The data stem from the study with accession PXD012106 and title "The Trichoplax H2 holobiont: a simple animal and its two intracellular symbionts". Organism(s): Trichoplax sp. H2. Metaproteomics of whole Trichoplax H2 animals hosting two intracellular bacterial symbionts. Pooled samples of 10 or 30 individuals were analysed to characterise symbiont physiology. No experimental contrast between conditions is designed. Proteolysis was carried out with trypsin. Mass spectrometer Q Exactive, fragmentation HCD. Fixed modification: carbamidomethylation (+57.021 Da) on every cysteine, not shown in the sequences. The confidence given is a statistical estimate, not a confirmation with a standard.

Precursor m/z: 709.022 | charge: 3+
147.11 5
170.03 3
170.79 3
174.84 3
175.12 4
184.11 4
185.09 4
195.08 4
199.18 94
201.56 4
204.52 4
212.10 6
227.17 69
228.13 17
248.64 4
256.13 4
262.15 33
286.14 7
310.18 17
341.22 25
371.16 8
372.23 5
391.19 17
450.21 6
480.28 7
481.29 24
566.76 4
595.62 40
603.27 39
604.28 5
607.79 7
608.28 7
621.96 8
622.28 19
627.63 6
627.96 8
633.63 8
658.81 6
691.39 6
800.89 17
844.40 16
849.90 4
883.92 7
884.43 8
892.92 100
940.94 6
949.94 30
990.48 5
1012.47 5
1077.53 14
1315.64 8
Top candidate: LLNPSGEVTHSTSAKPDESR - 99%
Modifications: none
Formula: C88H145N27O34
Explained intensity: 77%
Bond coverage: 12 of 19
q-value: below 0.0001
Source protein: WH2 domain-containing protein (TRIADDRAFT_61805, B3SC07)
Position in protein: 25-44
Observed mass: 2124.044 Da
Stretches of unproven order: G6-V8, T12-K15, P16-D17
Peak labels: 175.12 y1; 184.11 int(NP-CO); 185.09 int(PS); 199.18 a2; 212.10 int(NP); 227.17 b2; 228.13 int(LN); 262.15 y2; 286.14 int(GEV); 341.22 b3; 371.16 int(PSGE); 391.19 y3; 595.62 y17+++; 603.27 y5; 607.79 y11++; 633.63 y18+++; 800.89 y15++; 844.40 y16++; 883.92 y17-H2O++; 884.43 y17-H2O++ 13C; 892.92 y17++; 940.94 y18-H2O++; 949.94 y18++; 990.48 y9; 1077.53 y10; 1315.64 y12